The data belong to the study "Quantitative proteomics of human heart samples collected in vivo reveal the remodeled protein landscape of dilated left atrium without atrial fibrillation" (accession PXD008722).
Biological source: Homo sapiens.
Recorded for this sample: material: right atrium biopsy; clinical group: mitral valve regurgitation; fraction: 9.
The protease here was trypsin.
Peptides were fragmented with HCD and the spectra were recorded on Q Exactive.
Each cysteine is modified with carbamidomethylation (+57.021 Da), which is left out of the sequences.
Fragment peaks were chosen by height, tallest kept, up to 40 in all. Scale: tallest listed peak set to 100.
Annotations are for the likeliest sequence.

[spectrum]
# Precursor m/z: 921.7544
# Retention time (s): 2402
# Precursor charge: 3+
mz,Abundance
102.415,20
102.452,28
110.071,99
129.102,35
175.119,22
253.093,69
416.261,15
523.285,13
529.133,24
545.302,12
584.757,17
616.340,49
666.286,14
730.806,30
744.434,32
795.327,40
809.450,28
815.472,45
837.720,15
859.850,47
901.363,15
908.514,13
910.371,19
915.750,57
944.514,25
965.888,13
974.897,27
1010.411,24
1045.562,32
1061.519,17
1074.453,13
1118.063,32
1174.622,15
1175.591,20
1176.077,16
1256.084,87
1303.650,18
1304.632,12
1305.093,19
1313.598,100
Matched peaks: -
Call: no peptide assigned
Neutral mass: 2762.241 Da